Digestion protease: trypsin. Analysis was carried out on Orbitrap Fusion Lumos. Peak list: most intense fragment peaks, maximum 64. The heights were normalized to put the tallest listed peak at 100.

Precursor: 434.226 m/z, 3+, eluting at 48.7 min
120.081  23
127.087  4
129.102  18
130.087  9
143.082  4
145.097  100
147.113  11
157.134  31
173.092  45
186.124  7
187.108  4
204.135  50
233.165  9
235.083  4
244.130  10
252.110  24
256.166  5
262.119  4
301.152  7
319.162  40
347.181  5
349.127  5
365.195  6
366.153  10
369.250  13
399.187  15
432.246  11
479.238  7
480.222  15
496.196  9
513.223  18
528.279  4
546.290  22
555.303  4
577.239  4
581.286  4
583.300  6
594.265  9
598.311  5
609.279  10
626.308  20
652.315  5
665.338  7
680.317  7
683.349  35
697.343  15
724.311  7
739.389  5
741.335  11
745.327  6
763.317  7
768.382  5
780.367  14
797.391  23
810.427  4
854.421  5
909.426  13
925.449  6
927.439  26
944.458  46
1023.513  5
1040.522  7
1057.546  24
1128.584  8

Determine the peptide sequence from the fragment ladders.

From precursor m/z 434.226 and charge 3+, the neutral mass comes to 1299.656 Da.

y series | from C-terminus | start H2O + H+ (19.018):
y1 147.113: +128.095 = K
y2 204.135: +57.022 = G
y3 319.162: +115.027 = tentatively D
y4 432.246: +113.084 = L/I
y5 546.290: +114.044 = N
y6 683.349: +137.059 = H
y7 797.391: +114.042 = N
y8 944.458: +147.067 = F
y9 1057.546: +113.088 = L/I
y10 1128.584: +71.038 = A
The last y ion falls 172.08 short of MH+, which corresponds to a gap that fits A + T (order open)

b-ion series, N-terminus onward, starting at 1.007 (a proton):
b2 173.092: +172.085 = a gap that fits A + T (order open)
b3 244.130: +71.038 = A

Together the steps give <172.085>ALFNHNL<115.027>GK, with each open stretch written as its mass. Any L could be I.

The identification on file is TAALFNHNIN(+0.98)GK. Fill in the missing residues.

The gap of 172.085 is TA, calculated 172.085.
The gap of 115.027 is N(+0.98), calculated 115.027.
Calculated mass 1299.657 Da; observed 1299.656 Da.

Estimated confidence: near certain, 99%
Identified fragments: 145.097 -> a2, 204.135 -> y2, 944.458 -> y8, 173.092 -> b2, 319.162 -> y3, 683.349 -> y6, 927.439 -> y8-NH3, 1057.546 -> y9, 252.110 -> int. NH, 120.081 -> imm. F, 797.391 -> y7, 546.290 -> y5, 513.223 -> int. FNHN, 129.102 -> y1-H2O, 480.222 -> int. HNIN(+0.98), 780.367 -> y7-NH3, 147.113 -> y1, 432.246 -> y4, 244.130 -> b3, 366.153 -> int. NHN, 130.087 -> y1-NH3, 1128.584 -> y10, 186.124 -> y2-H2O, 301.152 -> y3-H2O, 479.238 -> int. NHNI, 1040.522 -> y9-NH3, 365.195 -> int. HNI, 256.166 -> int. AAL, 143.082 -> int. AA, 262.119 -> int. FN, 187.108 -> y2-NH3